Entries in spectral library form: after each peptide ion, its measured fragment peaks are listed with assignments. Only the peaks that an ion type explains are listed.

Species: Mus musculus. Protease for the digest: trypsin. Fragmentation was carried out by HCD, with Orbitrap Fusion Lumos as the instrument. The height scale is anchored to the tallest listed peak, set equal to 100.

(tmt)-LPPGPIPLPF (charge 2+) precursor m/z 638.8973
120.081 3 F immonium
155.082 2 int PG
166.086 2 y1
183.149 15 int PI-CO
211.144 4 int PI
230.170 11 intact tag
252.134 4 int PPG
263.139 100 y2
315.260 7 a1
343.254 23 b1
349.187 4 int PPGP
365.219 3 int PGPI
376.223 2 y3
440.307 8 b2
462.271 28 int PPGPI
559.324 2 int PPGPIP
566.386 1 a4
575.355 1 int PGPIPL
594.382 58 b4
691.434 3 b5
776.523 30 a6
804.518 31 b6
901.570 1 b7
986.659 6 a8
1014.655 4 b8
Confidence in the match: confident

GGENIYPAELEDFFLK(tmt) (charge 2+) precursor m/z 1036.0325
120.081 7 F immonium
136.076 15 Y immonium
141.102 12 int PA-CO
169.097 19 int PA
187.071 11 int GE
200.139 24 int NI-CO
226.082 18 b3-H2O
228.134 12 int NI
230.170 51 intact tag
243.134 7 int EL
244.093 43 b3
298.140 53 int PAE
301.114 13 int GEN
340.125 10 b4-H2O
341.109 14 b4-NH3
358.136 41 b4
376.276 100 y1
411.224 18 int PAEL
443.225 26 a5
454.193 21 b5-NH3
471.220 28 b5
489.360 66 y2
540.267 15 int PAELE
606.288 10 a6
634.281 6 b6
636.428 55 y3
655.294 23 int PAELED
783.496 81 y4
898.523 51 y5
1009.556 7 y6-H2O
1010.558 8 y6-H2O 13C
1027.566 36 y6
1140.650 27 y7
1141.652 32 y7 13C
1269.693 14 y8
1340.728 13 y9
1437.781 68 y10
1600.843 8 y11
Confidence in the match: confident

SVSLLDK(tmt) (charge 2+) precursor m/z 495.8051
159.113 94 a2
169.097 1 b2-H2O
173.128 47 int SL-CO
183.113 2 int SL-H2O
187.108 37 b2
199.181 4 int LL-CO
201.123 18 int SL
227.175 3 int LL
229.118 2 int LD
230.170 39 intact tag
256.129 44 b3-H2O
274.140 23 b3
342.202 2 int LLD
359.249 2 y1-NH3
369.213 6 b4-H2O
376.276 95 y1
473.292 2 y2-H2O
491.303 96 y2
586.377 2 y3-H2O
604.386 100 y3
717.470 16 y4
786.492 2 y5-H2O
804.502 42 y5
Confidence in the match: confident